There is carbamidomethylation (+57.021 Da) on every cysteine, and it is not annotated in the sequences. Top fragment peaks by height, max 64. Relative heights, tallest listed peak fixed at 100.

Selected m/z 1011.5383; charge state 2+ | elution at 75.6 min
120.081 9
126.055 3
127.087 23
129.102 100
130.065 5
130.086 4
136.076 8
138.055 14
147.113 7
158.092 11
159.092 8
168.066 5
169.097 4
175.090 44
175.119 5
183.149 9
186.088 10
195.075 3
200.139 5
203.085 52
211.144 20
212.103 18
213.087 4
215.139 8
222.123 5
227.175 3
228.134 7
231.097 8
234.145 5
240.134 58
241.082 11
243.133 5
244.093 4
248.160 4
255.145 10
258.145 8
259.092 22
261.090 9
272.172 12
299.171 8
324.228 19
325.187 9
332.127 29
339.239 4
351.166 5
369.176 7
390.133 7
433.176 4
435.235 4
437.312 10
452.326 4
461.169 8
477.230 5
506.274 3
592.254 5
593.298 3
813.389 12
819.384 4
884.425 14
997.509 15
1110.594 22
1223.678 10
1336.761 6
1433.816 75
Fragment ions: 175.12 (y1); 272.17 (y2); 435.24 (y3); 506.27 (y4); 593.30 (y5); 813.39 (y7); 884.43 (y8); 997.51 (y9); 1110.59 (y10); 1223.68 (y11); 1336.76 (y12); 1433.82 (y13); 203.09 (b2); 332.13 (b3); 461.17 (b4); 158.09 (y1-NH3); 255.15 (y2-NH3); 175.09 (a2); 433.18 (a4); 183.15 (PL-CO internal); 211.14 (PL internal); 227.18 (LI internal); 231.10 (EE-CO internal); 240.13 (EK-H2O internal); 241.08 (EE-H2O internal); 258.15 (EK internal); 259.09 (EE internal); 261.09 (ME internal); 324.23 (PLI internal); 339.24 (KPL internal); 390.13 (MEE internal); 437.31 (PLIL internal); 452.33 (KPLI internal); 136.08 (imm(Y))
Top hit: AMEEKPLILLAGYSAYPR, probability 0.99
PTMs: none
Precursor error: -1.7 ppm
Bonds covered: 15 of 17
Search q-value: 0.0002
Protein's organism: Treponema denticola
Order not fixed by the main ion series: A1-M2, G12-Y13

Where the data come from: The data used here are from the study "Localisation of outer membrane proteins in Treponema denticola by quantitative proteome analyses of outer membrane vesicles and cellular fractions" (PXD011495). The sample was obtained from Treponema denticola ATCC 35405. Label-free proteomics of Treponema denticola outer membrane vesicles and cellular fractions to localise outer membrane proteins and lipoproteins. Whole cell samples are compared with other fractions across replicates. The sample: strain: ATCC 35405. Protein cleavage by trypsin. MS used: Q Exactive.